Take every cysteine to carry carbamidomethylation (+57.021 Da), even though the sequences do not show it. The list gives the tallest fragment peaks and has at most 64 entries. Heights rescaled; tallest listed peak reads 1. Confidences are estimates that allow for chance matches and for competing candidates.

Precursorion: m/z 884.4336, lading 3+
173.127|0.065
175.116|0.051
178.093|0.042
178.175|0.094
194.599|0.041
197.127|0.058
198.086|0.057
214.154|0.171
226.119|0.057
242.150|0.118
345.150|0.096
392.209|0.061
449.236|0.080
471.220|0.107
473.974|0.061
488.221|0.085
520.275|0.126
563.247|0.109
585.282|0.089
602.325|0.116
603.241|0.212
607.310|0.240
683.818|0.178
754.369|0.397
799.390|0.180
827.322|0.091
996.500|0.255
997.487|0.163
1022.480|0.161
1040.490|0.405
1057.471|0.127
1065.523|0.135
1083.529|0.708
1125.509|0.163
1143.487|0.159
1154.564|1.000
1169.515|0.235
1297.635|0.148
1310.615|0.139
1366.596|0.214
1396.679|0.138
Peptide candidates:
1) QIPQFDDPVEQSLASLEFSAGSTGK (probable)
Backbone bonds with an ion: 10 of 24
Protein match: Homeotic protein female sterile (fs(1)h, P13709)
Location: 1345-1369
Organism: Drosophila melanogaster
Measured neutral mass: 2650.279 Da
What each peak is: 197.127: int PV | 214.154: a2 | 226.119: int PQ | 242.150: b2 | 392.209: y4 | 449.236: y5 | 520.275: y6 | 603.241: int PQFDD | 607.310: y7 | 754.369: y8 | 996.500: y10 | 1022.480: b9-H2O | 1040.490: b9 | 1065.523: y11-H2O | 1083.529: y11 | 1154.564: y12

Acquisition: The origin of the sample is Drosophila melanogaster. Experimental condition: strain: S2 cells; material: nuclear extract; extract: immunoprecipitation eluate. The digesting enzyme was trypsin. Instrument of acquisition: Orbitrap Fusion Lumos.